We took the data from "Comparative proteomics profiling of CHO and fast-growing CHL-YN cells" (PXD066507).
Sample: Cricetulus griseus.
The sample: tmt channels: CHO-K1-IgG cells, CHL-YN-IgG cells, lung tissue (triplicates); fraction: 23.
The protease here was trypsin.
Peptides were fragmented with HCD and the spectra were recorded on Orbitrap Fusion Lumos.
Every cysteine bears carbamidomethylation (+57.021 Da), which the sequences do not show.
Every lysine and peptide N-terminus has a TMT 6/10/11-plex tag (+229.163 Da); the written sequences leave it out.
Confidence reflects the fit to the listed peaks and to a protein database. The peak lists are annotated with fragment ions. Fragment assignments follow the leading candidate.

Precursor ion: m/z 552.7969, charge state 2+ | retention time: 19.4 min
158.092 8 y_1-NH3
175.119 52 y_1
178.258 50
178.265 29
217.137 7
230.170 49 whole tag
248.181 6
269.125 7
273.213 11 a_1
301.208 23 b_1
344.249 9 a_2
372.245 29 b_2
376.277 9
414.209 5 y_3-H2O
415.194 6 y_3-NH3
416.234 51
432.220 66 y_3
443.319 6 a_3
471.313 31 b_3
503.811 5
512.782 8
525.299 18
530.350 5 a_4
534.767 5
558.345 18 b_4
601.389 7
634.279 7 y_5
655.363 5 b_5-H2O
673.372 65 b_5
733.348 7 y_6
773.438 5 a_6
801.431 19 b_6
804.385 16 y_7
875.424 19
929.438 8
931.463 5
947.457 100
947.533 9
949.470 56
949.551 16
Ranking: {"AAVSDQER": "99%"}
Precursor error: +1.7 ppm
Share of listed intensity explained: 52%
Bond coverage: 7 of 7
Order not fixed by the main ion series: none